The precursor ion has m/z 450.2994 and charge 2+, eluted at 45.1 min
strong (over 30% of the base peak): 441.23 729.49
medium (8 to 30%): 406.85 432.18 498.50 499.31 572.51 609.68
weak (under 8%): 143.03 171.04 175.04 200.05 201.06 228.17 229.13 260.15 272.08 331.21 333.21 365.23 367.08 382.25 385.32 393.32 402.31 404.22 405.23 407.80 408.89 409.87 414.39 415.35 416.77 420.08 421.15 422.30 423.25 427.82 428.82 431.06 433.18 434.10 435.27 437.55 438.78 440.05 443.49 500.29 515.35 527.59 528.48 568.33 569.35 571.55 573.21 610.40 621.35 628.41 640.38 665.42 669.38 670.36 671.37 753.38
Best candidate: AVTLIAALK
Assignment confidence: 99%
PTMs: none
Formula: C42H78N10O11
Monoisotopic mass: 898.5852 Da
Intensity explained: 53%
Bond coverage: 6 of 8
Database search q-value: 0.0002
Observed mass: 898.584 Da
Order not fixed by the main ion series: A1-V2, A7-L8
Explained peaks: y3 = 331.21, y4 = 402.31, y5 = 515.35, y6 = 628.41, y7 = 729.49, y7++ = 365.23, b2 = 171.04, b3 = 272.08, b6 = 569.35, b8 = 753.38, y6-H2O = 610.40, a2 = 143.03, precursor-H2O++ = 441.23

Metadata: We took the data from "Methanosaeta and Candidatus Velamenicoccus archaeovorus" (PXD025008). Sample details: run type: fraction series; organism: Methanosaeta and Candidatus Velamenicoccus archaeovorus (enrichment culture); material: cells; medium: methanogenic medium with limonene as carbon source; extract: 10 000 S pellet (10kS cells); fraction: gel slice 01. The digest was prepared with trypsin. MS2 spectra: CID, acquired on LTQ Orbitrap Velos. The fragment scans are low resolution (about ±0.5 m/z).